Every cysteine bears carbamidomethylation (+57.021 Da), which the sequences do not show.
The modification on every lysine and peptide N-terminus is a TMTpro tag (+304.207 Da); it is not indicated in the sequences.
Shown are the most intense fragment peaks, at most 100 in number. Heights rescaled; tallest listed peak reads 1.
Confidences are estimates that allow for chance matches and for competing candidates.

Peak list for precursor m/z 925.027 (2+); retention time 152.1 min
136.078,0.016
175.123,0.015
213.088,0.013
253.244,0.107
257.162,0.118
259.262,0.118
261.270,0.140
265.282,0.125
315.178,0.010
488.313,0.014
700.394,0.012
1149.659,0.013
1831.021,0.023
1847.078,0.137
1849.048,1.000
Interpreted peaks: 488.313 (y4); 700.394 (y6 +PD); 1149.659 (b8); 1849.048 (precursor); 136.078 (Imm-Y)
Ranking:
#1 GNAVYNLLPDIISR, probability 60%

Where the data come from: The biological material was derived from Cricetulus griseus. Sample details: run type: fraction series; strain: CHO-K1 GS; material: cells; extract: tryptic peptides, high pH reversed-phase fraction; fraction: fraction 4. Proteins were cut into peptides with trypsin. Mass spectrometer: timsTOF Pro.